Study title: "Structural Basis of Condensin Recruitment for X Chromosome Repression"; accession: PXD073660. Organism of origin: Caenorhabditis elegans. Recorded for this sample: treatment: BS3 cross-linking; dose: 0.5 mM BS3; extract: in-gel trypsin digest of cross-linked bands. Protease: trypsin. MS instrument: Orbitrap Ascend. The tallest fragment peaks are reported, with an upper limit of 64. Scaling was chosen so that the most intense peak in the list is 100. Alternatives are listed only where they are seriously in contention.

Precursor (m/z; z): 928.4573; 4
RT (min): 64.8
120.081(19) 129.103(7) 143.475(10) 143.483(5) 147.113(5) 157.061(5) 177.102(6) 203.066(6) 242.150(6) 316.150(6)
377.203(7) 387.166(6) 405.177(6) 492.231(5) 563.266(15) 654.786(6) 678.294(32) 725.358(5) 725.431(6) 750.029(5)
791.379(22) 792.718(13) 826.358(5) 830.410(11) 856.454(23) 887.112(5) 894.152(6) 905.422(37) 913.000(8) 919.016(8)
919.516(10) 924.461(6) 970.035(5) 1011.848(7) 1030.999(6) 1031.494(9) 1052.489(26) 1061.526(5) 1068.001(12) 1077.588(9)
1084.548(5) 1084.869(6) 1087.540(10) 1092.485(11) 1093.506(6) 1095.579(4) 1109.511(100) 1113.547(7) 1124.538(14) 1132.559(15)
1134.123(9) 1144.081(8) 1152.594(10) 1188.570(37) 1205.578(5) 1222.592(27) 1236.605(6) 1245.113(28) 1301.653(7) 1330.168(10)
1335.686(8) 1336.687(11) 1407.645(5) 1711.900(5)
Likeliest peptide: SDIGSADNYQKEVDEINKQLQLLGFNIDADTEK
Certainty: high
Could also be: n/a
Modified residues: none; Molecular formula: C159H252N42O60; Mass error: +1.1 ppm; Backbone bonds with an ion: 20 of 32; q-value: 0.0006; Organism: Caenorhabditis elegans; Observed mass: 3709.800 Da; Order not fixed by the main ion series: S1-D2, A6-E12, D14-E15, I16-Q19, T31-E32
Identified fragments: 1109.511 y10 | 1188.570 b21²⁺ | 905.422 y8 | 678.294 y6 | 1245.113 b22²⁺ | 1222.592 y11 | 1052.489 y9 | 791.379 y7 | 120.081 immonium F | 563.266 y5 | 1132.559 y30³⁺ | 1124.538 b20²⁺ | 792.718 b21³⁺ | 1068.001 b19²⁺ | 1092.485 y10-NH3 | 830.410 b22³⁺ | 1336.687 y12+i | 1152.594 y20²⁺ | 1330.168 b24²⁺ | 1144.081 y20-NH3²⁺ | 1335.686 y12 | 1113.547 y29³⁺ | 1011.848 b27³⁺ | 129.103 y1-H2O | 1301.653 b23²⁺ | 377.203 y3 | 203.066 b2 | 242.150 int(QL) | 1236.605 b22-NH3²⁺ | 316.150 b3 | 654.786 b12²⁺ | 492.231 y4 | 1205.578 y11-NH3 | 750.029 b20³⁺ | 147.113 y1 | 826.358 b15²⁺ | 1407.645 b13 | 887.112 b24³⁺ | 1084.548 y28³⁺